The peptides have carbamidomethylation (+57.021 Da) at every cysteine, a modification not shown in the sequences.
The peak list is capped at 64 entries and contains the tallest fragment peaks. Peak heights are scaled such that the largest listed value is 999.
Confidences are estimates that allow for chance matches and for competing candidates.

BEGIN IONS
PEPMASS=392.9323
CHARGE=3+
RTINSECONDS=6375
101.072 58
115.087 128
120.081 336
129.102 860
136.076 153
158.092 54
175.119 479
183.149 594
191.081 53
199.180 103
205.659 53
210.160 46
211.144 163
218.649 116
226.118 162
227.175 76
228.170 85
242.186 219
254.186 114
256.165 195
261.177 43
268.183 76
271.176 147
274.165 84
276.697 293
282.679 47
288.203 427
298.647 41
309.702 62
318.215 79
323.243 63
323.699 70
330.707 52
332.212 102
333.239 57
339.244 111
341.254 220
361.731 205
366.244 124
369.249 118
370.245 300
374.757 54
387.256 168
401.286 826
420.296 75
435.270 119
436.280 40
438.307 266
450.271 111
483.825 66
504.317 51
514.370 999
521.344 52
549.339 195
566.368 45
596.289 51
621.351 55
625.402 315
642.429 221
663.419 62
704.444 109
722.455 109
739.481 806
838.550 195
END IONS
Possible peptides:
  PIKVPQLILR (firm, 99%)
Elemental formula: C56H101N15O12
Calculated monoisotopic mass: 1175.7754 Da
Matched intensity: 65%
Backbone bonds with an ion: 8 of 9
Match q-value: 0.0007
Species: Mus musculus
Precursor neutral mass: 1175.775 Da
Termini: one end was not made by the enzyme
Order taken from the database: P1-I2
Fragment assignments: 175.119 y1 | 288.203 y2 | 401.286 y3 | 514.370 y4 | 642.429 y5 | 739.481 y6 | 370.245 y6^2+ | 838.550 y7 | 483.825 y8^2+ | 211.144 b2 | 438.307 b4 | 268.183 b5^2+ | 663.419 b6 | 332.212 b6^2+ | 158.092 y1-NH3 | 271.176 y2-NH3 | 625.402 y5-NH3 | 722.455 y6-NH3 | 361.731 y6-NH3^2+ | 420.296 b4-H2O | 323.699 b6-NH3^2+ | 183.149 a2 | 387.256 precursor-NH3^3+ | 199.180 int LI-CO | 226.118 int PQ | 227.175 int LI | 228.170 int KV | 242.186 int IK | 341.254 int IKV | 101.072 immonium Q

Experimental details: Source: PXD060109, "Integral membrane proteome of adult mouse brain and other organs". Organism: Mus musculus. Sample details: genotype: wild type; material: lung; extract: integral membrane fraction (carbonate-extracted); time: adult. The peptides come from proteins digested with trypsin.